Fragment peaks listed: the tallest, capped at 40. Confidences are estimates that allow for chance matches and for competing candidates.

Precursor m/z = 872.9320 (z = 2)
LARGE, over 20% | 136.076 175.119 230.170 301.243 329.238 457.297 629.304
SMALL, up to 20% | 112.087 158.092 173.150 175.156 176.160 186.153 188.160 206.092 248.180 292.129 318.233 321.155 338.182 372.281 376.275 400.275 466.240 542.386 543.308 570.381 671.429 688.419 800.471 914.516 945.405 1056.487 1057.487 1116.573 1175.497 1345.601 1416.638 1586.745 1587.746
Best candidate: (+229.16)-VAGLTENSDYQYR (firm, 99%)
Mods: a TMT 6/10/11-plex tag on the N-terminus
Calculated monoisotopic mass: 1743.8631 Da
Precursor error: -7.8 ppm
Matched intensity: 81%
Bonds covered: 11 of 12
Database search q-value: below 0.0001
Assigned peaks:
230.170 tag ion
629.304 y4
329.238 b1
301.243 a1
175.119 y1
136.076 Y immonium
457.297 b3
400.275 b2
570.381 b4
1116.573 b9
1416.638 y12
321.155 y2-NH3
158.092 y1-NH3
671.429 b5
800.471 b6
542.386 a4
1345.601 y11
945.405 y7
292.129 internal YQ
338.182 y2
1175.497 y9
914.516 b7
112.087 R-NH3 immonium
372.281 a2
466.240 y3

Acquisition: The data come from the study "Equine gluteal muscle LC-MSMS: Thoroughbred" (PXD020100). Taxon: Equus caballus. The study asks which muscle proteins and pathways underlie susceptibility to recurrent exertional rhabdomyolysis in Thoroughbred racehorses. Gluteus medius biopsies from race-trained mares taken after exercise were compared between healthy controls and RER-susceptible horses (between episodes) by TMT-labelled quantitative proteomics; dantrolene-treated susceptible horses were studied by RNA-seq. The single deposited run is a merged TMT11 multiplex containing all samples. Snap-frozen gluteus medius lysed in RIPA with protease inhibitors, FASP trypsin digestion, TMT11 labelling, fractionation, 125 min PepMap RSLC nanoLC, Q Exactive HF-X, top-20 HCD (120k MS1, 45k MS2). Conditions of this sample: strain: Thoroughbred; material: gluteus medius muscle; mixed groups: 5 RER-susceptible and 5 control horses in one TMT11 multiplex. Enzymatic digestion was performed using trypsin.